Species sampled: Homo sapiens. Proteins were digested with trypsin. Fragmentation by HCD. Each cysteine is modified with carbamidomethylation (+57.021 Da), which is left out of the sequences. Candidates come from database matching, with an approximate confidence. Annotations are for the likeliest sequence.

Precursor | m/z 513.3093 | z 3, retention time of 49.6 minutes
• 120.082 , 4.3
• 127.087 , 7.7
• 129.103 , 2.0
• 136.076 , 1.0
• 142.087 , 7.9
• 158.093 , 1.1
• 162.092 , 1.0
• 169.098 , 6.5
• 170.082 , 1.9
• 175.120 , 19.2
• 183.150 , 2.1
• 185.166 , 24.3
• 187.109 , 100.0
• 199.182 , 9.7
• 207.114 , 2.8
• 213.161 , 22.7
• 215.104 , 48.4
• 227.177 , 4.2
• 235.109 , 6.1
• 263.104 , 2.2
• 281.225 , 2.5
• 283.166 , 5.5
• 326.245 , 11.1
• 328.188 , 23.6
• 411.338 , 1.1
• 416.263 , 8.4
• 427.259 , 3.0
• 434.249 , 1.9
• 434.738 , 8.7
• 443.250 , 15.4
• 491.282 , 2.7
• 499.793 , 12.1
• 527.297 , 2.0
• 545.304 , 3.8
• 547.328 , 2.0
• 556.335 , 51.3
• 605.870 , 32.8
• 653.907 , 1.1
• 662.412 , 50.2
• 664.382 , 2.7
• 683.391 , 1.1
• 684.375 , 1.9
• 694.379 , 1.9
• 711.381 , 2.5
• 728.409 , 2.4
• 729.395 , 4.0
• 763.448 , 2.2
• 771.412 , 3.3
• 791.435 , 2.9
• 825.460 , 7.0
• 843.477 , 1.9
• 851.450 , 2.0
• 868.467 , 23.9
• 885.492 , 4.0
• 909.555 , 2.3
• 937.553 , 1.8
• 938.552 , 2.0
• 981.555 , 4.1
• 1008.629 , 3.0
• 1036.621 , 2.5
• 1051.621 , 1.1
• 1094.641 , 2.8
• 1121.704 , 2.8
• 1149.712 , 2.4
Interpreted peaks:
y1-NH3	158.093
y1	175.120
internal-VL-CO	185.166
a2	187.109
internal-LL-CO	199.182
internal-VL	213.161
b2	215.104
internal-LL	227.177
internal-LVL	326.245
b3	328.188
y3	416.263
b4	427.259
y7-H2O++	434.249
y7-NH3++	434.738
y7++	443.250
y8-NH3++	491.282
y8++	499.793
y4-H2O	527.297
y4	545.304
y9-H2O++	547.328
y9++	556.335
y10++	605.870
y11++	662.412
y5-H2O	683.391
y5-NH3	684.375
internal-PSREQL	711.381
y6-NH3	771.412
y7-NH3	868.467
y7	885.492
y8-NH3	981.555
y9-NH3	1094.641
Sequence: DVLVLLPSREQLR
Est. probability: 99%
Modifications: none; Theoretical neutral mass: 1536.8988 Da; Precursor error: +4.7 ppm; Share of listed intensity explained: 83%; Bonds covered: 8 of 12; From protein: FERM domain-containing protein 1 (FRMD1, Q8N878); Species: Homo sapiens; Neutral mass: 1536.906 Da; Order not fixed by the main ion series: D1-V2, P7-R9, Q11-L12